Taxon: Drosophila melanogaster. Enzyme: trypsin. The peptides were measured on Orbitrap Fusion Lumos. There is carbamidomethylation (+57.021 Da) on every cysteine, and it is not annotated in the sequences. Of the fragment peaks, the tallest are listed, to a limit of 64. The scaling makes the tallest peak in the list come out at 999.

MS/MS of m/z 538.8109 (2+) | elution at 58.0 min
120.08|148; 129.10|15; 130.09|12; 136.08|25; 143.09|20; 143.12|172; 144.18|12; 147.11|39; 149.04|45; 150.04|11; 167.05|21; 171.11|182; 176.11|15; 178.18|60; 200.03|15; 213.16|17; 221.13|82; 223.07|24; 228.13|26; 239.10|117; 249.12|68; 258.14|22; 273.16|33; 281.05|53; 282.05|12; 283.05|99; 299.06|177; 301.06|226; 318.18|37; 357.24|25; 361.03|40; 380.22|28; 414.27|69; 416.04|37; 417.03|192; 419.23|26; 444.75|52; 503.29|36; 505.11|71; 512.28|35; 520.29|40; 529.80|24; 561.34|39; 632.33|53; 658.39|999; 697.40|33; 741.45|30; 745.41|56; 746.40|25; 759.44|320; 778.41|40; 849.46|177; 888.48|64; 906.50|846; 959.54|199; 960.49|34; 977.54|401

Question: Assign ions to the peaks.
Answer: {"147.11": "y1", "357.24": "y3", "414.27": "y4", "561.34": "y5", "658.39": "y6", "759.44": "y7", "380.22": "y7²⁺", "906.50": "y8", "977.54": "y9", "171.11": "b2", "318.18": "b3", "419.23": "b4", "129.10": "y1-H2O", "130.09": "y1-NH3", "888.48": "y8-H2O", "444.75": "y8-H2O²⁺", "959.54": "y9-H2O", "960.49": "y9-NH3", "143.12": "a2", "529.80": "precursor-H2O²⁺", "221.13": "int(FT-CO)", "249.12": "int(FT)", "512.28": "int(PFGPI)", "120.08": "immonium F"}

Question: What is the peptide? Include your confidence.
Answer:
#1 VAFTPFGPIK [0.99]

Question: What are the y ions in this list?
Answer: y1, y3, y4, y5, y6, y7, y8 and y9.

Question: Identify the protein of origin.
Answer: Poly(U)-binding-splicing factor hfp (hfp, Q8T6B9), residues 148 to 157.

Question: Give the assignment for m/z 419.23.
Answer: The identity of the m/z 419.23 peak is b4: the first 4 residues (VAFT), charge 1+.

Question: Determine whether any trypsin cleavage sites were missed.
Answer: Zero.